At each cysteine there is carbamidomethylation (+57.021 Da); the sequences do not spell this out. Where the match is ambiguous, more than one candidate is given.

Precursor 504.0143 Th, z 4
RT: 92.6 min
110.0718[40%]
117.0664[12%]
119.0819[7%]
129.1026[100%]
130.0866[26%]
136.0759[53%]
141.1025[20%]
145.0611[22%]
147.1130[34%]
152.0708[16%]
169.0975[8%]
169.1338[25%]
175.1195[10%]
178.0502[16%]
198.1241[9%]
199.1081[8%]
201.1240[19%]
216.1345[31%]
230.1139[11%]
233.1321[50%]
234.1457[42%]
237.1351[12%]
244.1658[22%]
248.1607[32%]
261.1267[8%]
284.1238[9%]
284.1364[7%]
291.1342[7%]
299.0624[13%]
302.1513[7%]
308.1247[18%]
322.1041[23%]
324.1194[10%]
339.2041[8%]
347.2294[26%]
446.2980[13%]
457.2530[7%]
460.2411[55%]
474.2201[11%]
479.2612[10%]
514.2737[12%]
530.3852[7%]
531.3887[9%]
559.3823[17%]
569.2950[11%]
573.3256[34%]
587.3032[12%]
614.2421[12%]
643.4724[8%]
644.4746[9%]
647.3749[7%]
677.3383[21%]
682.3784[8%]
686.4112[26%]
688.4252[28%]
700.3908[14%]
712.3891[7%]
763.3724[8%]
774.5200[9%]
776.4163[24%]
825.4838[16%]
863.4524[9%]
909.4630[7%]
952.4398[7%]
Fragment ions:
  147.1130 y1
  234.1457 y2
  347.2294 y3
  446.2980 y4
  559.3823 y5
  688.4252 y6
  825.4838 y7
  261.1267 b2
  129.1026 y1-H2O
  130.0866 y1-NH3
  216.1345 y2-H2O
  233.1321 a2
  284.1238 int PAD
  479.2612 int VHEL
  614.2421 int PADSQD
  110.0718 immonium H
Peptide call: M(+15.99)ISKPADSQDVHELVLSK
Certainty: strong, 90%
PTMs: oxidation on M1
Formula: C86H145N23O30S
Protein match: Structural maintenance of chromosomes flexible hinge domain-containing protein 1 (SMCHD1, A6NHR9)
Taxon: Homo sapiens
Precursor neutral mass: 2012.028 Da

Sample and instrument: Organism of origin: Homo sapiens. Sample conditions: strain: HEK293T; material: cells; method: Q Exactive, data-dependent MS/MS. Proteins were digested with trypsin. Dissociation method: HCD.